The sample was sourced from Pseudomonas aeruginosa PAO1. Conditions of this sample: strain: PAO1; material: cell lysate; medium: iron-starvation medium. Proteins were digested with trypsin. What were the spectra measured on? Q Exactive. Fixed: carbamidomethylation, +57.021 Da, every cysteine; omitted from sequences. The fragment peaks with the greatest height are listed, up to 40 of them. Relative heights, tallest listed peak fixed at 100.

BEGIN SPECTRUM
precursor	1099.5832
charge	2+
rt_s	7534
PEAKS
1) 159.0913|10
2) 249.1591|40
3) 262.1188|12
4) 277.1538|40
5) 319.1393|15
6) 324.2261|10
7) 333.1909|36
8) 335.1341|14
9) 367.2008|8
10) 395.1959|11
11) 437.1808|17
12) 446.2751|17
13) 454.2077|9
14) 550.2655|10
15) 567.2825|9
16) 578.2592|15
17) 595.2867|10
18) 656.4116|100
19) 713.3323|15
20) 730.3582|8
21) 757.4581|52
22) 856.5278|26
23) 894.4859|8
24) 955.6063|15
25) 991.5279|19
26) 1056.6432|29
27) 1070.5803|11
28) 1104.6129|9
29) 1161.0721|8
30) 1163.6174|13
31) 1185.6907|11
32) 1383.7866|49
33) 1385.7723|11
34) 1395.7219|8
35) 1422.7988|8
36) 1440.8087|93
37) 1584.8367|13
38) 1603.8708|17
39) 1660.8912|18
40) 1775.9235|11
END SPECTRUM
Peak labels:
333.1909 y(2) +WK
446.2751 y(3) +L
656.4116 y(5) +PL
757.4581 y(6) +T
856.5278 y(7) +V
1056.6432 y(9) +TV
1185.6907 y(10) +E
1383.7866 y(12) +PT
1440.8087 y(13) +G
1603.8708 y(14) +Y
1660.8912 y(15) +G
277.1538 b(2) +YL
595.2867 b(5) +FNG
1422.7988 y(13)-H2O
578.2592 b(5)-NH3
249.1591 a(2)
262.1188 internal FN
319.1393 internal FNG
324.2261 internal PLL
335.1341 internal NGY
159.0913 imm(W)
Putative peptide: YLFNGYGPTETVVTPLLWK (0.99)
Mods: none
Formula: C107H156N22O28
Calculated mass: 2197.1459 Da
Error: +2.7 ppm
Matched intensity: 75%
Bonds covered: 12 of 18